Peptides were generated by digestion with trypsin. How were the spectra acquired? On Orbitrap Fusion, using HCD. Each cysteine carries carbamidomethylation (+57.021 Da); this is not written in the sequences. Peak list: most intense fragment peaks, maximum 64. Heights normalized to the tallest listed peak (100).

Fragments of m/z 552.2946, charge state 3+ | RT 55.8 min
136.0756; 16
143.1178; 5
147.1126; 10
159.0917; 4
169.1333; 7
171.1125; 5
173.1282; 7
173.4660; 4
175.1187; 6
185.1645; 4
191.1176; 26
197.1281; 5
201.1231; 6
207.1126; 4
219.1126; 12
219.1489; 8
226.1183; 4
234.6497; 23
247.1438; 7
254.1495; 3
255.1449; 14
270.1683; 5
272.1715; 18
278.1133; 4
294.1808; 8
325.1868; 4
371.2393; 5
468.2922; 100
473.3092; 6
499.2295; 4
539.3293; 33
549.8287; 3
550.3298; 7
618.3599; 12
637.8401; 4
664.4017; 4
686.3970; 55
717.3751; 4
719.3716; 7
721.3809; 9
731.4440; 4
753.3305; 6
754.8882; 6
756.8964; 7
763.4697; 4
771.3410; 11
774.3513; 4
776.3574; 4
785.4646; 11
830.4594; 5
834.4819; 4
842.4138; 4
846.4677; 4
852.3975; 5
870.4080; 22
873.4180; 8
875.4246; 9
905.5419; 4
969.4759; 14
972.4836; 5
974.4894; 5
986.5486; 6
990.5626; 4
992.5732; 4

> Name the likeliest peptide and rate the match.
- SPQWTGGGVVFAPVPR - high, 99%

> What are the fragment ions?
Imm-W at 159.0917; int PV-CO at 169.1333; y1 at 175.1187; int FA-CO at 191.1176; int PV at 197.1281; int FA at 219.1126; int VF-CO at 219.1489; int PQ at 226.1183; y4^2 at 234.6497; int VF at 247.1438; y2-NH3 at 255.1449; y5^2 at 270.1683; y2 at 272.1715; int PVP at 294.1808; y3 at 371.2393; y4 at 468.2922; b4 at 499.2295; y5 at 539.3293; y6 at 686.3970; b8-H2O at 753.3305; b8 at 771.3410; y7 at 785.4646; a9 at 842.4138; b9-H2O at 852.3975; b9 at 870.4080; b10 at 969.4759